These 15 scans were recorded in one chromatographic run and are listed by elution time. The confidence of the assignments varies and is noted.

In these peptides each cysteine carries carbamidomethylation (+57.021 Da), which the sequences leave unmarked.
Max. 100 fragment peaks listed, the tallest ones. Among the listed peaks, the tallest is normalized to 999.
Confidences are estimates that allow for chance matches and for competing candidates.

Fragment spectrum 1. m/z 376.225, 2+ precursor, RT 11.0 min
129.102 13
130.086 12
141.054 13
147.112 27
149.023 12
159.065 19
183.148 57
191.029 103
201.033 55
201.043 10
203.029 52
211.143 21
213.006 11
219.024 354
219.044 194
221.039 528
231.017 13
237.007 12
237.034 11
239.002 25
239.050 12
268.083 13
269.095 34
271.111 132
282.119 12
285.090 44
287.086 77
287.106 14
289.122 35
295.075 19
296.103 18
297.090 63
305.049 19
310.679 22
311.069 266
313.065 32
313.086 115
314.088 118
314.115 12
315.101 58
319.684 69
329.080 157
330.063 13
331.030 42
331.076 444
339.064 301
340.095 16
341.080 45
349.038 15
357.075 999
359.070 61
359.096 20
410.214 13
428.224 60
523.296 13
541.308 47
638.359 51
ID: LPISGHK (toss-up)
Precursor neutral mass: 750.435 Da
Assigned peaks: 129.102 (y1-H2O), 130.086 (y1-NH3), 147.112 (y1), 183.148 (a2), 211.143 (b2), 310.679 (y6-H2O^2), 319.684 (y6^2), 410.214 (y4-H2O), 428.224 (y4), 523.296 (y5-H2O), 541.308 (y5), 638.359 (y6)

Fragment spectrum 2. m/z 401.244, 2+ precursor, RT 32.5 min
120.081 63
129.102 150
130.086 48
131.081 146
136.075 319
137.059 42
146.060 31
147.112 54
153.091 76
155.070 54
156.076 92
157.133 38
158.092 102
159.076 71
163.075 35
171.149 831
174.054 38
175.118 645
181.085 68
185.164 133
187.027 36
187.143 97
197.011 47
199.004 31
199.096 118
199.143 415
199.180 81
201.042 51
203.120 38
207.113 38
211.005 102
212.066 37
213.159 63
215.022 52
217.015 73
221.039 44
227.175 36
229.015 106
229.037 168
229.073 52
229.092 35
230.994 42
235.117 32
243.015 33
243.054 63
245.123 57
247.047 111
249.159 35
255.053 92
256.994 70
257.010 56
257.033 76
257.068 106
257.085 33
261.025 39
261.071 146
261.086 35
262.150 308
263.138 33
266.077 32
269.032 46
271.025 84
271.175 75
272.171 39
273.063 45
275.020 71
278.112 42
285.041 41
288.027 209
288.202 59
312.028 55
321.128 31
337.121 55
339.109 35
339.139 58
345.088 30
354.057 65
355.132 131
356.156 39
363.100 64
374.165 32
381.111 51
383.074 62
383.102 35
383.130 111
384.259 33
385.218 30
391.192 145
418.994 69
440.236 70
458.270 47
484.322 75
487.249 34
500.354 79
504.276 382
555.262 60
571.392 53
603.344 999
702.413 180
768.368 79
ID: VVVLESR (near certain)
Bond coverage: 6 of 6; Precursor neutral mass: 800.473 Da; Order not fixed by the main ion series: none
Assigned peaks: 158.092 (y1-NH3), 171.149 (a2), 175.118 (y1), 185.164 (int(VL-CO)), 199.143 (b2), 213.159 (int(VL)), 245.123 (y2-NH3), 262.150 (y2), 374.165 (y3-NH3), 391.192 (y3), 487.249 (y4-NH3), 504.276 (y4), 603.344 (y5), 702.413 (y6)

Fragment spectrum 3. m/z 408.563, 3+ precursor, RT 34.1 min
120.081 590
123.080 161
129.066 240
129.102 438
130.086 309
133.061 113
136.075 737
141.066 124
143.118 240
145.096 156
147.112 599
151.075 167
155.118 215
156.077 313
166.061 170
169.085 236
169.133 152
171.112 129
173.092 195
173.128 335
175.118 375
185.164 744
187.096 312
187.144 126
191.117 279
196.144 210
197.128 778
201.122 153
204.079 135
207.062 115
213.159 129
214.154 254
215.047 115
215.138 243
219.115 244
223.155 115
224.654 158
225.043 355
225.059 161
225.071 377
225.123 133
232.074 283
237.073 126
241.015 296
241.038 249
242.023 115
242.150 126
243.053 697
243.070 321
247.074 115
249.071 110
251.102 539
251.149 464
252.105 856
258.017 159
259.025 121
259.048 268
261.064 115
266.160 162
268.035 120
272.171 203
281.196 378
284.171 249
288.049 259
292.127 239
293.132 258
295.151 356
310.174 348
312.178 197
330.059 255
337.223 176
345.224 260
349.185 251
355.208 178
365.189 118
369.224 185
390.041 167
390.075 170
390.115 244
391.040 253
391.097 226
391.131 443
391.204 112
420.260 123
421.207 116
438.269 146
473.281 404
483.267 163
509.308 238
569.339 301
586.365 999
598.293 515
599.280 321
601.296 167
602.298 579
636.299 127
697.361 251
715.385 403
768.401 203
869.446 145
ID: QILTAVDQAHK (very likely)
Bond coverage: 9 of 10; Precursor neutral mass: 1222.667 Da; Termini: one end was not made by the enzyme; Order not fixed by the main ion series: Q1-I2
Assigned peaks: 129.102 (y1-H2O), 130.086 (y1-NH3), 147.112 (y1), 214.154 (a2), 225.123 (b2-NH3), 242.150 (b2), 266.160 (y2-H2O), 284.171 (y2), 337.223 (b3-H2O), 349.185 (y6^2), 355.208 (y3), 438.269 (b4-H2O), 483.267 (y4), 509.308 (b5-H2O), 598.293 (y5), 697.361 (y6), 768.401 (y7), 869.446 (y8)

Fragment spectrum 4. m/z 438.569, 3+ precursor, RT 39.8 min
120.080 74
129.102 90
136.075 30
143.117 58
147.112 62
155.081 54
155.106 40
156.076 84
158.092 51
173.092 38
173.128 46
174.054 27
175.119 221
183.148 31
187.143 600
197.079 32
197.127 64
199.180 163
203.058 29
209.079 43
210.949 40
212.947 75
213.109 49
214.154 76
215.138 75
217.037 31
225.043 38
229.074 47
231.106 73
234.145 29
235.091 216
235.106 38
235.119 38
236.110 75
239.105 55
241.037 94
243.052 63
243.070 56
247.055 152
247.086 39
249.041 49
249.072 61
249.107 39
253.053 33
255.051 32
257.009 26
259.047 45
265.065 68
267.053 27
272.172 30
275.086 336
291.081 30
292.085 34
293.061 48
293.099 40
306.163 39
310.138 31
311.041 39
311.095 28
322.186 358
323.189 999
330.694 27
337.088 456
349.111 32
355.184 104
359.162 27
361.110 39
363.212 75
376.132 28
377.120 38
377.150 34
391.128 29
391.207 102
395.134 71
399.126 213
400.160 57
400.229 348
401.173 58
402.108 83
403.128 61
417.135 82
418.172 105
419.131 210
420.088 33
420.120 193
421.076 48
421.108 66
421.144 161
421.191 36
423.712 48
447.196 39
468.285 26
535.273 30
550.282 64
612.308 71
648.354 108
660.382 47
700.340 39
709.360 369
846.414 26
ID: TLGPVHPPDPQR (near certain)
Bond coverage: 6 of 11; Precursor neutral mass: 1312.685 Da; Termini: one end was not made by the enzyme; Order not fixed by the main ion series: T1-L2, G3-V5, P8-D9, P10-Q11
Assigned peaks: 158.092 (y1-NH3), 175.119 (y1), 187.143 (a2), 197.127 (b2-H2O), 215.138 (b2), 310.138 (int(PPD)), 355.184 (y6^2), 391.207 (int(GPVH)), 400.229 (y3), 423.712 (y7^2), 447.196 (int(HPPD)), 468.285 (b5), 550.282 (y10^2), 612.308 (y5), 709.360 (y6), 846.414 (y7)

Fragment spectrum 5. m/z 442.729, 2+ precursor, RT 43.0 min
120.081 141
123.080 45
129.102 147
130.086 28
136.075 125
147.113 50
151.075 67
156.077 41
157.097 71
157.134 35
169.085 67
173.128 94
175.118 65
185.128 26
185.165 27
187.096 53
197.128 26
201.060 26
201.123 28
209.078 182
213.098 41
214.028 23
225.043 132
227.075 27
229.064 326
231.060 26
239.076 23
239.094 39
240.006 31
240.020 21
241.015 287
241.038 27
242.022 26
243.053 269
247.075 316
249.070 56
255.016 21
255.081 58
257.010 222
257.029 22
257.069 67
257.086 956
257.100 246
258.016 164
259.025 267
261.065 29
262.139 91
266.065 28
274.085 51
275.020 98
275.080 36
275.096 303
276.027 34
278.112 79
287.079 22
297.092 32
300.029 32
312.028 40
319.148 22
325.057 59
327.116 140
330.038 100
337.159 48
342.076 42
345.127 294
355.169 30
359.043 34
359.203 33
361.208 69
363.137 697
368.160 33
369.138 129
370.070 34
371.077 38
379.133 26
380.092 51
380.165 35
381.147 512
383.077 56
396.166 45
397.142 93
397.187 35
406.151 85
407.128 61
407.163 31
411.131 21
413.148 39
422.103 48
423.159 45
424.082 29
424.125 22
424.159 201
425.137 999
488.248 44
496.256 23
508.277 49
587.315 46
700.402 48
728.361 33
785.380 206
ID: VGGYFVDK (very likely)
Bond coverage: 6 of 7; Precursor neutral mass: 883.443 Da; Termini: one end was not made by the enzyme; Order not fixed by the main ion series: G3-Y4
Assigned peaks: 120.081 (imm. F), 129.102 (a2), 130.086 (y1-NH3), 136.075 (imm. Y), 147.113 (y1), 157.097 (b2), 262.139 (y2), 361.208 (y3), 508.277 (y4), 728.361 (y6), 785.380 (y7)

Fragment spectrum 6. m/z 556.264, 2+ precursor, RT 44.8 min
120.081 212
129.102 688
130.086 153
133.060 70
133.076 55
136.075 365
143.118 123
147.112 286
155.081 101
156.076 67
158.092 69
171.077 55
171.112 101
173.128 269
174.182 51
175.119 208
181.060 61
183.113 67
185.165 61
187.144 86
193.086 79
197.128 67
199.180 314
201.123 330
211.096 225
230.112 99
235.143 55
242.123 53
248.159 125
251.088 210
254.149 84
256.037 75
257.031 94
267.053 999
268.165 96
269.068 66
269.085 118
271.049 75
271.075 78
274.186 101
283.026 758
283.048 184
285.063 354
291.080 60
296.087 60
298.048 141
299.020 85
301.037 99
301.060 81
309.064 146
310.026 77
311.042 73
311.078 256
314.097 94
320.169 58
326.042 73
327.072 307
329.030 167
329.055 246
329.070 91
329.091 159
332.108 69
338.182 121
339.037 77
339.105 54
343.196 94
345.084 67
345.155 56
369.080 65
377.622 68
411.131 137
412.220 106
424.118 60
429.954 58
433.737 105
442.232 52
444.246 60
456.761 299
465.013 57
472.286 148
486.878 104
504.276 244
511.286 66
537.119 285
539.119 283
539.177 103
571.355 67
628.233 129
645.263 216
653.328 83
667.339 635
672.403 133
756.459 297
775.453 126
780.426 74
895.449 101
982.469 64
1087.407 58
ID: ESDIYTEVR (very likely)
Bond coverage: 6 of 8; Precursor neutral mass: 1110.513 Da; Termini: one end was not made by the enzyme; Order not fixed by the main ion series: E1-S2, T6-E7
Assigned peaks: 136.075 (imm. Y), 158.092 (y1-NH3), 175.119 (y1), 274.186 (y2), 314.097 (b3-H2O), 332.108 (b3), 504.276 (y4), 667.339 (y5), 780.426 (y6), 895.449 (y7)

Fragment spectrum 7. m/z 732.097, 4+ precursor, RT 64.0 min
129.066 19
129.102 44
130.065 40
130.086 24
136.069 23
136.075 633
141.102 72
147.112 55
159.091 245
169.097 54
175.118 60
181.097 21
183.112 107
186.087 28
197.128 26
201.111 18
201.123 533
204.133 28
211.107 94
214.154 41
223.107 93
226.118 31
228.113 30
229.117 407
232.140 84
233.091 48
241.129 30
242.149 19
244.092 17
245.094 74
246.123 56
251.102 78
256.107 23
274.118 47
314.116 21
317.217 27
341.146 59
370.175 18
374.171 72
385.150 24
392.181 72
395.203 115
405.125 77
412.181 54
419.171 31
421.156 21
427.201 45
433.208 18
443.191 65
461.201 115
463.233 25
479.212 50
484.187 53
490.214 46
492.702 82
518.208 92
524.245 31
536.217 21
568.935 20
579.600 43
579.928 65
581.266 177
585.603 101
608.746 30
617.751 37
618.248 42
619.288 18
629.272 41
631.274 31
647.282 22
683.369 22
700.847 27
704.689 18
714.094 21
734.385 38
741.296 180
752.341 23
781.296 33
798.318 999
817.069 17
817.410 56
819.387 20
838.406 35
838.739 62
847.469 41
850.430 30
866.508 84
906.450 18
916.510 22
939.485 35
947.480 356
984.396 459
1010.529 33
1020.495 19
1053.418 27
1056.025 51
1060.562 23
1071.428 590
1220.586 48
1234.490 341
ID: APQDPASM(ox)PCTRPPSAPHYLTAVGMGAK via the M+1 peak (likely)
Precursor neutral mass: 2924.359 Da (M+1 peak)
Assigned peaks: 129.102 (y1-H2O), 130.086 (y1-NH3), 136.075 (imm. Y), 141.102 (a2), 147.112 (y1), 169.097 (b2), 201.123 (y2-NH3), 341.146 (int(PQD)), 405.125 (int(M(ox)PC)), 412.181 (b4), 463.233 (y5), 714.094 (y27^4), 734.385 (y8), 838.406 (y24^3), 838.739 (y24^3 13C), 847.469 (y9), 1010.529 (y10), 1053.418 (b10-H2O), 1056.025 (y20^2), 1071.428 (b10)

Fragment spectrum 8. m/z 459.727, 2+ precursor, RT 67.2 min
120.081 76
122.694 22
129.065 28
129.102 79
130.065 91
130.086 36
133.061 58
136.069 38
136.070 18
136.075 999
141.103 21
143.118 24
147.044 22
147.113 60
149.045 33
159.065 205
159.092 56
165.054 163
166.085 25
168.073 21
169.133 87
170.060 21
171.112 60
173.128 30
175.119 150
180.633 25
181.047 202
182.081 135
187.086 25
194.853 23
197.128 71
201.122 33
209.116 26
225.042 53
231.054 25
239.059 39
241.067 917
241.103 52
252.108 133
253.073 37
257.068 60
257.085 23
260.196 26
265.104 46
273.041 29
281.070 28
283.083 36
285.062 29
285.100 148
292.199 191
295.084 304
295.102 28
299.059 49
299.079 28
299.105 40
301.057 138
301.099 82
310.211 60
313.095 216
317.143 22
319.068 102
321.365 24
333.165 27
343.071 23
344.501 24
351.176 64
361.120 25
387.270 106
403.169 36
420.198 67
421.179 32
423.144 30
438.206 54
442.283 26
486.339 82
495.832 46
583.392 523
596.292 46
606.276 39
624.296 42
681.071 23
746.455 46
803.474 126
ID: HNVSWLY (likely)
Precursor neutral mass: 917.439 Da
Assigned peaks: 136.075 (imm. Y), 159.092 (imm. W), 182.081 (y1), 252.108 (b2), 333.165 (b3-H2O), 351.176 (b3), 420.198 (b4-H2O), 421.179 (b4-NH3), 438.206 (b4), 606.276 (b5-H2O)

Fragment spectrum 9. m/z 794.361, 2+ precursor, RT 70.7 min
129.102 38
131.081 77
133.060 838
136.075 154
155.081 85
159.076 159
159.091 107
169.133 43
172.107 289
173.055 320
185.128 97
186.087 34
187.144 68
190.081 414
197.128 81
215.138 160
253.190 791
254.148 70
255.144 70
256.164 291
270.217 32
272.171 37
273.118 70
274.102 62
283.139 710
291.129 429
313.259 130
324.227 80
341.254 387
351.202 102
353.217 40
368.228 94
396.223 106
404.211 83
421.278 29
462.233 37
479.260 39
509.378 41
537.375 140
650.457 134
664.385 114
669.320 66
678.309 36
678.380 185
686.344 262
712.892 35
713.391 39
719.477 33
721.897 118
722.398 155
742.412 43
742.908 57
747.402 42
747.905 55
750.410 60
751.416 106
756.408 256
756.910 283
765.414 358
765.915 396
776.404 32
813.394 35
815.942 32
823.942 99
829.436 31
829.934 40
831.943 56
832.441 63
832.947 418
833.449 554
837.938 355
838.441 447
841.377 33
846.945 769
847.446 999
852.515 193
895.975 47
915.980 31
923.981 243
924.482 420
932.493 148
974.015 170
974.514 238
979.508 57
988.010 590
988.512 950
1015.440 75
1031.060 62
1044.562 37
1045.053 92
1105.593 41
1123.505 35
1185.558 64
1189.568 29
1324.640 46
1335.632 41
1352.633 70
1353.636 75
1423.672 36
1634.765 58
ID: none found
Precursor neutral mass: 1586.707 Da

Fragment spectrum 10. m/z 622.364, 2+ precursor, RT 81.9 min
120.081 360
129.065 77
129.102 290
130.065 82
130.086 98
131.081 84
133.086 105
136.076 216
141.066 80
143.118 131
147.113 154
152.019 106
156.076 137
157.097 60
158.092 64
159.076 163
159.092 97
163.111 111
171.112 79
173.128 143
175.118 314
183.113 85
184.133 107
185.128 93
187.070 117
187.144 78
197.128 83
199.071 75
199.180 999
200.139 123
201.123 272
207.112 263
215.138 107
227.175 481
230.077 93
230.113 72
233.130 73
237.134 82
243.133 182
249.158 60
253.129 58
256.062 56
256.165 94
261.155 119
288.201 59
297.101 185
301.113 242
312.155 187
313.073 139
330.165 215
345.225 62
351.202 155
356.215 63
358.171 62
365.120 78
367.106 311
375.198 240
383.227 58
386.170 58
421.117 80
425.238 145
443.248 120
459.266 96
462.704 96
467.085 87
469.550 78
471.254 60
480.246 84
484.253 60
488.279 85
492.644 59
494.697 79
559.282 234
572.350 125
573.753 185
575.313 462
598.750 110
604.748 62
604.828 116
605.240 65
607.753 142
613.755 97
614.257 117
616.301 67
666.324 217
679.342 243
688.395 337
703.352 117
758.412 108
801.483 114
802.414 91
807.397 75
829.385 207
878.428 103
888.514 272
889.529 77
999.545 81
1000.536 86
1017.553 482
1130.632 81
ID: ILESLISINNK (near certain)
Bond coverage: 10 of 10; Precursor neutral mass: 1242.713 Da; Termini: one end was not made by the enzyme; Order not fixed by the main ion series: none
Assigned peaks: 129.102 (y1-H2O), 130.086 (y1-NH3), 147.113 (y1), 199.180 (a2), 227.175 (b2), 261.155 (y2), 312.155 (int(LES-H2O)), 330.165 (int(LES)), 356.215 (b3), 358.171 (y3-NH3), 375.198 (y3), 425.238 (b4-H2O), 443.248 (b4), 471.254 (y4-NH3), 488.279 (y4), 575.313 (y5), 688.395 (y6), 801.483 (y7), 888.514 (y8), 999.545 (y9-H2O), 1000.536 (y9-NH3), 1017.553 (y9), 1130.632 (y10)

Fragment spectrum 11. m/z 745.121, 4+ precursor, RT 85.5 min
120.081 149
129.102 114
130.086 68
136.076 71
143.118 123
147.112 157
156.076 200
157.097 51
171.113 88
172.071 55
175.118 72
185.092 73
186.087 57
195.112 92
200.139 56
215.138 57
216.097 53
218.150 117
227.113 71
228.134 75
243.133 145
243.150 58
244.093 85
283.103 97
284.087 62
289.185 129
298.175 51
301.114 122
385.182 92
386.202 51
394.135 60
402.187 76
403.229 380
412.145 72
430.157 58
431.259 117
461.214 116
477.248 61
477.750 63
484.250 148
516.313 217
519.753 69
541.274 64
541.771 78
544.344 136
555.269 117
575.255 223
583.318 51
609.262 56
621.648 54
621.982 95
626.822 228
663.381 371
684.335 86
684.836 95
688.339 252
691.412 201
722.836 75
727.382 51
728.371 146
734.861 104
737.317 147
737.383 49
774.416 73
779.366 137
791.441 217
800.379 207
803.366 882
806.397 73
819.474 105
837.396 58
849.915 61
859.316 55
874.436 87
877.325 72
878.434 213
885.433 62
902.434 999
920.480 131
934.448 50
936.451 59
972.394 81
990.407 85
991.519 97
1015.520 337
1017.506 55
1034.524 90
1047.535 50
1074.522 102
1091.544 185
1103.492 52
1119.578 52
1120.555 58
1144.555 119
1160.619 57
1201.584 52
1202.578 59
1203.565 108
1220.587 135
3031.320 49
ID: VAPSILFDHNNAVMTDGLEAPGAGDRPGR (very likely)
Bond coverage: 13 of 28; Precursor neutral mass: 2976.455 Da; Termini: one end was not made by the enzyme; Order not fixed by the main ion series: V1-A2, P3-I5, L6-N11, G17-L18, A20-G22, A23-D25, R26-G28
Assigned peaks: 120.081 (imm. F), 143.118 (a2), 171.113 (b2), 175.118 (y1), 243.150 (y4^2), 477.248 (y10^2), 477.750 (y10^2 13C), 541.771 (y11^2), 626.822 (y13^2), 684.335 (y14^2), 684.836 (y14^2 13C), 728.371 (y7), 734.861 (y15^2), 800.379 (y16^2), 837.396 (y24^3), 849.915 (y17^2), 885.433 (y18^2), 936.451 (y27^3)

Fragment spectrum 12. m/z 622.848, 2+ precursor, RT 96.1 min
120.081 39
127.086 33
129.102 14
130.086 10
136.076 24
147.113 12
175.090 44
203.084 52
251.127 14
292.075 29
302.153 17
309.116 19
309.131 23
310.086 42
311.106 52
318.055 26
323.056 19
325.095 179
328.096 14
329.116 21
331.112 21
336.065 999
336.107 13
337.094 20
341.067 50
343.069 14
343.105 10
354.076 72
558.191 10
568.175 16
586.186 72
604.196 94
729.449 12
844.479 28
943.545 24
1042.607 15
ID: AMVVDIVQELK (very likely)
Bond coverage: 5 of 10; Precursor neutral mass: 1243.681 Da; Termini: one end was not made by the enzyme; Order not fixed by the main ion series: A1-M2, I6-L10
Assigned peaks: 129.102 (y1-H2O), 130.086 (y1-NH3), 147.113 (y1), 175.090 (a2), 203.084 (b2), 302.153 (b3), 729.449 (y6), 844.479 (y7), 943.545 (y8), 1042.607 (y9)

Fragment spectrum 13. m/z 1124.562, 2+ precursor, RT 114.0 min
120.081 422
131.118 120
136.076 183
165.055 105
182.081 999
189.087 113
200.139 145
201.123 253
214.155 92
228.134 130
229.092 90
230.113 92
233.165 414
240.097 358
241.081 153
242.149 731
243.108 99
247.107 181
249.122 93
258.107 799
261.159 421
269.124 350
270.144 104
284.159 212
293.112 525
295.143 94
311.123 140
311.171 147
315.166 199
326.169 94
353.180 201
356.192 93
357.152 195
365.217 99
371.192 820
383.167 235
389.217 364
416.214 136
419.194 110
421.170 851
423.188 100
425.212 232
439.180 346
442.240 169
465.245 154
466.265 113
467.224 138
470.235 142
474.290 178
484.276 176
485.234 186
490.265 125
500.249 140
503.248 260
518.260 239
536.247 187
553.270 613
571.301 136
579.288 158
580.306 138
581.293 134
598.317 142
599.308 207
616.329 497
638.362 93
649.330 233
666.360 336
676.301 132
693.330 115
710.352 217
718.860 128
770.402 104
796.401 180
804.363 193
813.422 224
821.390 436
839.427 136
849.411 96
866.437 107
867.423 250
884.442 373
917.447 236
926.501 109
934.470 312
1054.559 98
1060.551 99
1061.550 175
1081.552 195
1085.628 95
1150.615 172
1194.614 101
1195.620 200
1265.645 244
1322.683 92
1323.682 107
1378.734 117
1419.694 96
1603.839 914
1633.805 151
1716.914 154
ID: ISTSLNPGNPVNNQIFLQEY (very likely)
Bond coverage: 8 of 19; Precursor neutral mass: 2247.109 Da; Termini: one end was not made by the enzyme; Order not fixed by the main ion series: I1-S2, T3-N6, P7-G8, P10-N12, N13-L17
Assigned peaks: 120.081 (imm. F), 136.076 (imm. Y), 182.081 (y1), 201.123 (b2), 269.124 (int(NPG)), 284.159 (b3-H2O), 293.112 (y2-H2O), 311.123 (y2), 311.171 (int(NPV)), 315.166 (int(SLN)), 356.192 (int(NQI)), 357.152 (int(NNQ)), 371.192 (b4-H2O), 383.167 (int(NPGN)), 389.217 (int(QIF)), 416.214 (int(TSLN)), 421.170 (y3-H2O), 425.212 (int(NPVN)), 439.180 (y3), 465.245 (int(PGNPV)), 470.235 (int(NNQI)), 484.276 (b5-H2O), 518.260 (int(FLQE)), 553.270 (int(PVNNQ)), 579.288 (int(PGNPVN)), 598.317 (b6-H2O), 599.308 (b6-NH3), 616.329 (b6), 770.402 (b8), 866.437 (b9-H2O), 867.423 (b9-NH3), 884.442 (b9), 1194.614 (b12), 1419.694 (b14-NH3)

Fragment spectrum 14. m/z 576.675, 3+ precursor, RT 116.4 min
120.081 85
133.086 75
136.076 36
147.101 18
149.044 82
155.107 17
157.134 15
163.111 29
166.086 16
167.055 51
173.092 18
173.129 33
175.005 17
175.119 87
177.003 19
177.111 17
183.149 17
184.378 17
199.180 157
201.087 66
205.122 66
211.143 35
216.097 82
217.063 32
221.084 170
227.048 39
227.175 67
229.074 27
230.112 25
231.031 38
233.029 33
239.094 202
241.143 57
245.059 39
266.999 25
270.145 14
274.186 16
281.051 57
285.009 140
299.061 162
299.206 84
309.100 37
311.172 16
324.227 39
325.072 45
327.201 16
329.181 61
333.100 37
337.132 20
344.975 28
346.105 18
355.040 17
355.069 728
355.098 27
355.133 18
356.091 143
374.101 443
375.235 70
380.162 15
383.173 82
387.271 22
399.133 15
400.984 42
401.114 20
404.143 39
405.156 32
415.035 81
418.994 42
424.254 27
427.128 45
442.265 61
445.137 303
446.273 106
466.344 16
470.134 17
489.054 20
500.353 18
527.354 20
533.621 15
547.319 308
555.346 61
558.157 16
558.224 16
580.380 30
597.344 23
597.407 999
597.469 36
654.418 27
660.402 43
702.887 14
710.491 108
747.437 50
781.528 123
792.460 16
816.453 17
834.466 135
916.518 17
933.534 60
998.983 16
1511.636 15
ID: NRLIGQIVSSITASLR (very likely)
Bond coverage: 8 of 15; Precursor neutral mass: 1727.003 Da; Termini: one end was not made by the enzyme; Order not fixed by the main ion series: N1-I7, S14-L15
Assigned peaks: 175.119 (y1), 375.235 (y3), 446.273 (y4), 547.319 (y5), 660.402 (y6), 747.437 (y7), 816.453 (y8-H2O), 834.466 (y8), 933.534 (y9)

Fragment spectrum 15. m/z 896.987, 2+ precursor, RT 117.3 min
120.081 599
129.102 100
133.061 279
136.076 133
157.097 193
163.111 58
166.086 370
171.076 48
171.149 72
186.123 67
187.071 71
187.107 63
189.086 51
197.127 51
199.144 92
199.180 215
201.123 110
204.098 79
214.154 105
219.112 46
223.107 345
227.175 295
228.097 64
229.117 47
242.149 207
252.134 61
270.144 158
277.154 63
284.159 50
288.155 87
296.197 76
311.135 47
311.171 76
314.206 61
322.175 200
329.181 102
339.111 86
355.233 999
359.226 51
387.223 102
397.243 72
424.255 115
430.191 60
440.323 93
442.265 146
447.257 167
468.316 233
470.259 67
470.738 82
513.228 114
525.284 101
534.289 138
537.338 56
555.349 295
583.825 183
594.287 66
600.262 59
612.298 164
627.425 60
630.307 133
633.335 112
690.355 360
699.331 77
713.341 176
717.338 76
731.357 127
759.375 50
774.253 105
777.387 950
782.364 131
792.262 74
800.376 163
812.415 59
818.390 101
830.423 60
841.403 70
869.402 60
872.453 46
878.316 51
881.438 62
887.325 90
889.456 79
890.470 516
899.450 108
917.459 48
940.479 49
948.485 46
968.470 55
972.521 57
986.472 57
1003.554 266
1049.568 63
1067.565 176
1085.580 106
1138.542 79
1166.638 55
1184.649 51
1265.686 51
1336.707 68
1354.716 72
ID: LLQISPSSGTTVTSVVGF (near certain)
Bond coverage: 9 of 17; Precursor neutral mass: 1791.959 Da; Termini: one end was not made by the enzyme; Order not fixed by the main ion series: P6-T11, T13-V15
Assigned peaks: 120.081 (imm. F), 166.086 (y1), 199.180 (a2), 223.107 (y2), 227.175 (b2), 270.144 (int(VTS-H2O)), 288.155 (int(VTS)), 311.171 (int(QIS-H2O)), 322.175 (y3), 329.181 (int(QIS)), 355.233 (b3), 387.223 (int(VTSV)), 430.191 (int(PSSGT)), 440.323 (a4), 442.265 (int(LQIS)), 468.316 (b4), 537.338 (b5-H2O), 555.349 (b5), 1067.565 (b11-H2O), 1085.580 (b11), 1166.638 (b12-H2O), 1184.649 (b12), 1354.716 (b14-H2O)

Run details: The sample was taken from Homo sapiens. Sample details: strain: hTERT ipn02.3 2lambda Schwann cell line; material: cultured Schwann cells; genotype: NF2 knockout; clone: NF2 knockout clone 3; medium: DMEM with 10% fetal bovine serum; extract: multiplexed kinase inhibitor bead (MIB) enrichment. The protease here was trypsin. Spectra were recorded on Q Exactive HF using HCD fragmentation.